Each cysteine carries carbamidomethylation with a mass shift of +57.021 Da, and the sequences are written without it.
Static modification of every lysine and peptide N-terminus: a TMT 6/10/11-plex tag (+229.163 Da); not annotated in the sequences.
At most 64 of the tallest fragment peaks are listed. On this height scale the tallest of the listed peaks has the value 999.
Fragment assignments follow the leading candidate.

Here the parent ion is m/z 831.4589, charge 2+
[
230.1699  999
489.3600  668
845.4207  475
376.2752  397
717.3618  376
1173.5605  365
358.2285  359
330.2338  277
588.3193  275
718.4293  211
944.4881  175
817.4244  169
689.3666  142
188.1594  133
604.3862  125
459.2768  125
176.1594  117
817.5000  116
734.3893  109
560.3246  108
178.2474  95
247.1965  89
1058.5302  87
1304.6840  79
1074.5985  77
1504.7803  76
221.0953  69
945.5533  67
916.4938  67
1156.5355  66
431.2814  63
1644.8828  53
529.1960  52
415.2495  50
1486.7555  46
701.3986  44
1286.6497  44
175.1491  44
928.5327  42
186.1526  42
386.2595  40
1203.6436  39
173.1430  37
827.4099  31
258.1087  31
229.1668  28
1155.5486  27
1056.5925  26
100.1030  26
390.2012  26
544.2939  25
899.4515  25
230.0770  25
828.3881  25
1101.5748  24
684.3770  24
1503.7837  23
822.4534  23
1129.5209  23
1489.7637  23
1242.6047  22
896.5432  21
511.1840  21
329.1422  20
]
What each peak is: 230.0770 internal ND | 230.1699 cleaved tag | 258.1087 internal EQ | 330.2338 a1 | 358.2285 b1 | 376.2752 y1 | 431.2814 a2 | 459.2768 b2 | 489.3600 y2 | 560.3246 a3 | 588.3193 b3 | 604.3862 y3 | 689.3666 a4 | 701.3986 y4-NH3 | 717.3618 b4 | 718.4293 y4 | 817.4244 a5 | 817.5000 y5 | 822.4534 precursor-H2O++ | 827.4099 b5-H2O | 828.3881 b5-NH3 | 845.4207 b5 | 916.4938 a6 | 928.5327 y6-NH3 | 944.4881 b6 | 945.5533 y6 | 1056.5925 y7-H2O | 1058.5302 b7 | 1074.5985 y7 | 1155.5486 b8-H2O | 1156.5355 b8-NH3 | 1173.5605 b8 | 1203.6436 y8 | 1286.6497 b9 | 1304.6840 y9
Potential peptides: {"QTEEQVNDLK": "secure, 99%"}
PTMs: only the fixed ones; Chemical formula: C65[13C]8H122N16[15N]2O25; Calculated monoisotopic mass: 1660.9038 Da; Precursor mass error: -0.3 ppm; Share of listed intensity explained: 82%; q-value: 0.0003; Protein: Nucleoprotein TPR (TPR, P12270); Location: 943-952; Taxon: Homo sapiens; Precursor neutral mass: 1660.903 Da; Residues whose order the peaks leave open: none

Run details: Species: Homo sapiens. Proteolysis was carried out with trypsin. Instrument for these spectra: Q Exactive.